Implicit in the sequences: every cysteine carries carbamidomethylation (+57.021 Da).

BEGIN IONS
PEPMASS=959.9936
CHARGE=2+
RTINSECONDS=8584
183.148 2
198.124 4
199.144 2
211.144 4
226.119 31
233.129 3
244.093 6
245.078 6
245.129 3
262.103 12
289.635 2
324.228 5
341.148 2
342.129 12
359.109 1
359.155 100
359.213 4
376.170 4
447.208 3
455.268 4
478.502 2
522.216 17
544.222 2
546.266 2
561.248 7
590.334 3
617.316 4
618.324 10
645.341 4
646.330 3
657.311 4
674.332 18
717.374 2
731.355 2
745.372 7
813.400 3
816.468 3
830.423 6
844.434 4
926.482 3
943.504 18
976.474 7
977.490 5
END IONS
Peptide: VVAPFMANIPLLMYPQD, very likely, 90%
Modified residues: none
Mass error: -0.3 ppm
Matched intensity: 81%
Backbone bonds with an ion: 7 of 16
Observed mass: 1917.973 Da
Peptide ends: one end was not made by the enzyme
Residues whose order the peaks leave open: A3-M6, A7-N8, P10-M13, Q16-D17
Assignments:
262.103,y2 +QD
359.155,y3 +P
522.216,y4 +Y
976.474,y8
199.144,b2 +VV
645.341,b6
830.423,b8 +AN
943.504,b9 +I
244.093,y2-H2O
245.078,y2-NH3
341.148,y3-H2O
342.129,y3-NH3
813.400,b8-NH3
926.482,b9-NH3
183.148,internal IP-CO
198.124,internal PQ-CO
211.144,internal IP
226.119,internal PQ
245.129,internal PF
324.228,internal IPL
376.170,internal PFM
447.208,internal APFM
455.268,internal PLLM
561.248,internal PFMAN
674.332,internal PFMANI

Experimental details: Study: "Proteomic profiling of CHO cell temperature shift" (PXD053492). This one is from Cricetulus griseus. Recorded for this sample: strain: CHO-K1 (monoclonal antibody producing); material: cells; medium: SFM-II; treatment: 37 °C (no shift). The protease used was trypsin. Acquisition: HCD on Orbitrap Eclipse.